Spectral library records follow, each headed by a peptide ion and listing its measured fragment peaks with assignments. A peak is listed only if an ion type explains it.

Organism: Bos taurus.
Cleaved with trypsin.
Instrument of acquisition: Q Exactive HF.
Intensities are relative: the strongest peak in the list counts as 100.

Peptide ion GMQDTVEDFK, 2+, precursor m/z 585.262
84.081 -> 64 imm K-NH3
101.071 -> 81 imm Q
120.081 -> 98 imm F
129.102 -> 100 y1-H2O
147.112 -> 66 y1
161.074 -> 73 a2
189.069 -> 28 b2
294.180 -> 57 y2
409.207 -> 23 y3
482.223 -> 13 y8-H2O++
520.237 -> 10 y4-H2O
538.250 -> 24 y4
637.318 -> 12 y5
738.366 -> 20 y6
853.391 -> 30 y7
964.423 -> 15 y8-NH3
981.451 -> 12 y8
Match confidence: 99%